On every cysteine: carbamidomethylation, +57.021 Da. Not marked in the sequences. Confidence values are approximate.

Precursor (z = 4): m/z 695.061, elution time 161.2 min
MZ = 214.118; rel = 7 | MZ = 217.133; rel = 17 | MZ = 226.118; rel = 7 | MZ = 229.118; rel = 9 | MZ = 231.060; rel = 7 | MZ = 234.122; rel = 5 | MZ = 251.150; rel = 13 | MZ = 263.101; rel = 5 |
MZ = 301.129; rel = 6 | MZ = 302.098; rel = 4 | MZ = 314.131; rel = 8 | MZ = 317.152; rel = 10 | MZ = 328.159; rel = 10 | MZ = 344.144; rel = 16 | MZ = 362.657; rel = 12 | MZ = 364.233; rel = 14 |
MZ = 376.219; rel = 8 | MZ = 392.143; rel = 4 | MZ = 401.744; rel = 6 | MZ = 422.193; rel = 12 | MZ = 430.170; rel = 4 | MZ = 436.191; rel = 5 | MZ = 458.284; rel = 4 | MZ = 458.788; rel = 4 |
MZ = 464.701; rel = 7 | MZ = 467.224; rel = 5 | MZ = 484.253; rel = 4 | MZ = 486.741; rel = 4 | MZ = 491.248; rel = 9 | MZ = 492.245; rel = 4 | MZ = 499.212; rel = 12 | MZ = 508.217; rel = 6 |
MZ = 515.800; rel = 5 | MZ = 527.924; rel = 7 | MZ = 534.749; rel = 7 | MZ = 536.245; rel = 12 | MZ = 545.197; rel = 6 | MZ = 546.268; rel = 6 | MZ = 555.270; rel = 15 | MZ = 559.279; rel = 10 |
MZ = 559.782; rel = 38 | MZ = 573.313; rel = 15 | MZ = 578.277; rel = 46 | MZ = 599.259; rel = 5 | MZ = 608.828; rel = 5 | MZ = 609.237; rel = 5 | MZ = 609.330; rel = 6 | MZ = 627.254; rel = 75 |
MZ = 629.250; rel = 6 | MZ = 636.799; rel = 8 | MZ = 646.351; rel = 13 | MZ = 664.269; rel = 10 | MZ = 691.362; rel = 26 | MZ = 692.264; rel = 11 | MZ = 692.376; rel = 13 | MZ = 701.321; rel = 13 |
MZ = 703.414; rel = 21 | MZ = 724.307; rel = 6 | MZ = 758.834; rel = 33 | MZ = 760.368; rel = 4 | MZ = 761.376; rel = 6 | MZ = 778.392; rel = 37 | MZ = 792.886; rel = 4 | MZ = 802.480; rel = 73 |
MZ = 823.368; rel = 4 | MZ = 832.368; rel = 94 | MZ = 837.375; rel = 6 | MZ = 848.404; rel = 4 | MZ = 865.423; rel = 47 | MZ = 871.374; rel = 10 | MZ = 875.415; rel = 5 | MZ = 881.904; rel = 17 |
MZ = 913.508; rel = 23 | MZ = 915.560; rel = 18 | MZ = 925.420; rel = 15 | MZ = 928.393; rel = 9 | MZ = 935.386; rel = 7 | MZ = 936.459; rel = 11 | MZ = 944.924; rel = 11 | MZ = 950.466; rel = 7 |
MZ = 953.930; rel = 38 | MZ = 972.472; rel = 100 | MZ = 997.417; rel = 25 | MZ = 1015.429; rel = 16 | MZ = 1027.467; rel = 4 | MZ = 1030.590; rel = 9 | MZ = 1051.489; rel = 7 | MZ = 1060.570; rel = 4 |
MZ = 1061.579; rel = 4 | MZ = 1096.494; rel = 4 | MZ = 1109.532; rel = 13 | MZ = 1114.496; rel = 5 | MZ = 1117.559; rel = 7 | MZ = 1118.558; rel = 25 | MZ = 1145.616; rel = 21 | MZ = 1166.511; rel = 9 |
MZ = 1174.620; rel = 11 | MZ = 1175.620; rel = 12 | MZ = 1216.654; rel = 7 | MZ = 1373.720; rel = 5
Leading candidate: LHSECPFGSVFDEYHPNDSAALER, 0.99
PTMs: only the fixed ones
Calculated monoisotopic mass: 2776.2187 Da
Matched intensity: 46%
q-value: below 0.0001
Observed mass: 2776.215 Da
Order taken from the database: L1-H2, S3-E4, S19-R24
Assignments: b2 = 251.150; int FD = 263.101; int YH = 301.129; b5(2+) = 314.131; b6(2+) = 362.657; int FDE = 392.143; int EYH = 430.170; b7(2+) = 436.191; b8(2+) = 464.701; b4 = 467.224; y9(2+) = 486.741; b9-H2O(2+) = 499.212; b9(2+) = 508.217; int DEYH = 545.197; y10-H2O(2+) = 546.268; y10(2+) = 555.270; a5 = 599.259; b5 = 627.254; y11(2+) = 636.799; y6 = 646.351; y12(2+) = 701.321; b6 = 724.307; y13(2+) = 758.834; y7 = 761.376; y14-H2O(2+) = 823.368; y14(2+) = 832.368; b7 = 871.374; y8 = 875.415; y15(2+) = 881.904; y16(2+) = 925.420; b8 = 928.393; y17-H2O(2+) = 944.924; y17(2+) = 953.930; y9 = 972.472; b9-H2O = 997.417; b9 = 1015.429; y18(2+) = 1027.467; b10-H2O = 1096.494; y10 = 1109.532; b10 = 1114.496
Probable second peptide in the scan: LLHPELVIDDASSLSDTQK, 3+, precursor 694.37. Ions: b3 = 364.233; y3 = 376.219; y4 = 491.248; y5 = 578.277; y6 = 691.362; b6 = 703.414; y7 = 778.392; b7 = 802.480; y8 = 865.423; b8 = 915.560; y9 = 936.459; b9 = 1030.590; y10 = 1051.489; b10 = 1145.616; y11 = 1166.511; b11 = 1216.654

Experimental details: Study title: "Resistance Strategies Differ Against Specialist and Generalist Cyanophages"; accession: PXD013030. The sample was digested using trypsin. Fragmentation by HCD; spectra measured on Q Exactive.